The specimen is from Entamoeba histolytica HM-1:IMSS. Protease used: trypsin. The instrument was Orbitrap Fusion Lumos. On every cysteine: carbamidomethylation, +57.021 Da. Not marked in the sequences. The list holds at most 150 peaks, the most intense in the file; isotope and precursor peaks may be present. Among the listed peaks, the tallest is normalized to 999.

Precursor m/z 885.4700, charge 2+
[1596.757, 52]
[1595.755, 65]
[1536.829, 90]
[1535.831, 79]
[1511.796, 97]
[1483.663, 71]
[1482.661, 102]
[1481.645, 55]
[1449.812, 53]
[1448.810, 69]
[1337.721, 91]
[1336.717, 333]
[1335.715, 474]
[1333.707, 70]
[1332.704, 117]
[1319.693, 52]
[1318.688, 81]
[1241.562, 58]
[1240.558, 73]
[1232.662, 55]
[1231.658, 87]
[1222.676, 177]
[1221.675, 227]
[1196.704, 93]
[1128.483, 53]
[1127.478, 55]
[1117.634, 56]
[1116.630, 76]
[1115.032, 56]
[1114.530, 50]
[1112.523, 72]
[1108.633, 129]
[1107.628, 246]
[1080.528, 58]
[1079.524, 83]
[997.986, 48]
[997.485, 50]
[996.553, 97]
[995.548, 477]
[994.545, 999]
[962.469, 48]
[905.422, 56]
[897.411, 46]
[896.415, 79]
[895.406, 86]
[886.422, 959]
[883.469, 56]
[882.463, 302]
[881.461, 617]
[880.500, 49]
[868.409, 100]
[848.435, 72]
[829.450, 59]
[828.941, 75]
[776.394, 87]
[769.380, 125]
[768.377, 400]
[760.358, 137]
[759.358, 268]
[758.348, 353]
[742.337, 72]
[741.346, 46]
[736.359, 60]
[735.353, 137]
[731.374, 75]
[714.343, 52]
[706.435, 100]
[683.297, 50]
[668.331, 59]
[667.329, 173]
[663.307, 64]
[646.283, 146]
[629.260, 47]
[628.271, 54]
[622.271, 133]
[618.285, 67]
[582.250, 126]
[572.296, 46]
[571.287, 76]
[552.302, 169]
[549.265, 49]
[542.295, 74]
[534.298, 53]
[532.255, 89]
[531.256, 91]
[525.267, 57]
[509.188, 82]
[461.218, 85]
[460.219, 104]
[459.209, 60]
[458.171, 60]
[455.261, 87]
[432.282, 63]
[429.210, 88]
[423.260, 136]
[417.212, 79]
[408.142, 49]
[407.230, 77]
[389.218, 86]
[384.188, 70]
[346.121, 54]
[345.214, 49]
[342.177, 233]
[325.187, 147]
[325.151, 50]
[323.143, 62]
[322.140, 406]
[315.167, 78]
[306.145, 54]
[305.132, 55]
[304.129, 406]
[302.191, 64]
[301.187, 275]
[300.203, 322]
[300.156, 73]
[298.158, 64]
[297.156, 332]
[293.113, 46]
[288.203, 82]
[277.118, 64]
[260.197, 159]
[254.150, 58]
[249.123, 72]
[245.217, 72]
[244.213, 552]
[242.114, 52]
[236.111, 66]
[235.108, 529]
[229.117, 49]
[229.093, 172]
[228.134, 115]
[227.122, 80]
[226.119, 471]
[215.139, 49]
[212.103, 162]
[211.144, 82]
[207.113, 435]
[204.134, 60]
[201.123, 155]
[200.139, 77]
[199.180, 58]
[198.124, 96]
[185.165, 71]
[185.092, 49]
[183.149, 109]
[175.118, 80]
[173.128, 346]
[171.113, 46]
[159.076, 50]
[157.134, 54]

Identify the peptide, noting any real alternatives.
  YASINNIILTDEYIK - 99%

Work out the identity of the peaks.
y8 = 994.545, y7 = 881.461, b2 = 235.108, y8 13C = 995.548, y11 = 1335.715, a2 = 207.113, b3 = 322.140, b3-H2O = 304.129, y6 = 768.377, y11 13C = 1336.717, int(SIN-H2O) = 297.156, y7 13C = 882.463, y9 = 1107.628, int(INN) = 342.177, y10 = 1221.675, y10 13C = 1222.676, y5 = 667.329, int(NN) = 229.093, y4 = 552.302, y2 = 260.197, b6-NH3 = 646.283, y3 = 423.260, y9 13C = 1108.633, y6 13C = 769.380, int(IN) = 228.134, y8 13C2 = 996.553, y11 13C2 = 1337.721, b5-H2O = 531.256, y13 13C = 1536.829, int(SINN) = 429.210, int(INNI) = 455.261, b7 = 776.394, int(TDEY) = 509.188, y11-NH3 = 1318.688, b4-H2O = 417.212, y13 = 1535.831, int(SIN) = 315.167, int(IN-CO) = 200.139, y12 = 1448.810, b2 13C = 236.111, b6 = 663.307, int(SIN-H2O) 13C = 298.158, b3 13C = 323.143, int(LTDE) = 459.209, y5 13C = 668.331, y7 13C2 = 883.469, b3-H2O 13C = 305.132, y12 13C = 1449.812, y11-NH3 13C = 1319.693, int(AS) = 159.076, int(DEY) = 408.142, int(LT) = 215.139, b5 = 549.265, int(EY) = 293.113
Likely also present: LSPQAYAIDVLNQCALHPEACPGK/3 at m/z 884.77, with b2 = 201.123, y2 = 204.134, y3 = 301.187, y4 = 461.218, y5 = 532.255, b7 = 731.374, y7 = 758.348, y8 = 895.406, y10 = 1079.524